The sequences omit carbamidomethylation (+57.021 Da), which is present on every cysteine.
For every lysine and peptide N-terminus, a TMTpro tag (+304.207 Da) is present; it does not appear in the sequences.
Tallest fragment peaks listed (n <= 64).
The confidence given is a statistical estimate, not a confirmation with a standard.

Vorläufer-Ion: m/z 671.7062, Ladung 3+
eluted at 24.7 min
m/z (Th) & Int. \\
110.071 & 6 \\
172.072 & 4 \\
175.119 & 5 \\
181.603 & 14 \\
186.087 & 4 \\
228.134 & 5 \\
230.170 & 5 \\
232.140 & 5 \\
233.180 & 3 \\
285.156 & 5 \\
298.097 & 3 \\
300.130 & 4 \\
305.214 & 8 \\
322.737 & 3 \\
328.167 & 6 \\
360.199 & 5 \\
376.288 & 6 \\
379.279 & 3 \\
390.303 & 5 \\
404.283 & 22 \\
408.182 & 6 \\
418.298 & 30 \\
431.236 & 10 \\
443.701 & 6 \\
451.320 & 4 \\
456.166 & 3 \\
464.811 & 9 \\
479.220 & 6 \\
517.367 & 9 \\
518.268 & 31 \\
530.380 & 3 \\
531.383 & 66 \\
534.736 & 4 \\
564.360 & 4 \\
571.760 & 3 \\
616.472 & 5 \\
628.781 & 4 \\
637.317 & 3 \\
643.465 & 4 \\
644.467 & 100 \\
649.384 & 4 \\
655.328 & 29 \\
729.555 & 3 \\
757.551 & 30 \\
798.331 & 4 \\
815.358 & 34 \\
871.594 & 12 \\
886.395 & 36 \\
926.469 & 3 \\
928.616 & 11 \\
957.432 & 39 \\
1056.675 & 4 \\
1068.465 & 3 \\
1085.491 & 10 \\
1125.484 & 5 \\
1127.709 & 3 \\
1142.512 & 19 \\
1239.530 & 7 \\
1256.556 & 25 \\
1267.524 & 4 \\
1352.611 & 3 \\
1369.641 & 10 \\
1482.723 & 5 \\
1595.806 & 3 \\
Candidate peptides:
1) LLLLNGQAACHSAQGR: 99%
Modifications: only the fixed ones
Mass error: +2.9 ppm
Share of listed intensity explained: 87%
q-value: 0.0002
Source protein: Coatomer subunit epsilon (Cope, O89079)
Protein positions: 216-231
Taxon: Mus musculus
Neutral mass: 2012.097 Da
Termini: one end was not made by the enzyme
Order taken from the database: none
Annotation: y1 at 175.119 | y2 at 232.140 | y3 at 360.199 | y4 at 431.236 | y5 at 518.268 | y6 at 655.328 | y6 2+ at 328.167 | y7 at 815.358 | y7 2+ at 408.182 | y8 at 886.395 | y8 2+ at 443.701 | y9 at 957.432 | y9 2+ at 479.220 | y10 at 1085.491 | y11 at 1142.512 | y11 2+ at 571.760 | y12 at 1256.556 | y12 2+ at 628.781 | y13 at 1369.641 | y14 at 1482.723 | y15 at 1595.806 | b1 at 418.298 | b2 at 531.383 | b3 at 644.467 | b4 at 757.551 | b5 at 871.594 | b6 at 928.616 | b7 at 1056.675 | b8 at 1127.709 | y6-H2O at 637.317 | y7-NH3 at 798.331 | y10-NH3 at 1068.465 | y10-NH3 2+ at 534.736 | y11-NH3 at 1125.484 | y12-NH3 at 1239.530 | y13-NH3 at 1352.611 | a1 at 390.303 | a3 at 616.472 | a4 at 729.555 | int NG at 172.072 | int GQ at 186.087 | int LN at 228.134 | int LNG at 285.156 | int CH at 298.097 | int NGQ at 300.130 | int ACHS at 456.166 | H immonium at 110.071 | intact tag at 305.214

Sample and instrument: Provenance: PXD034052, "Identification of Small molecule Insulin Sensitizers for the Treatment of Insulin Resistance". Sample: Mus musculus. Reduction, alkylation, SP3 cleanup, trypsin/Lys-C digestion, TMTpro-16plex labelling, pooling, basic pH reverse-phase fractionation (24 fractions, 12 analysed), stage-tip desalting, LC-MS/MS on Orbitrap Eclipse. For digestion, trypsin was used. Run on Orbitrap Eclipse, fragmented with HCD.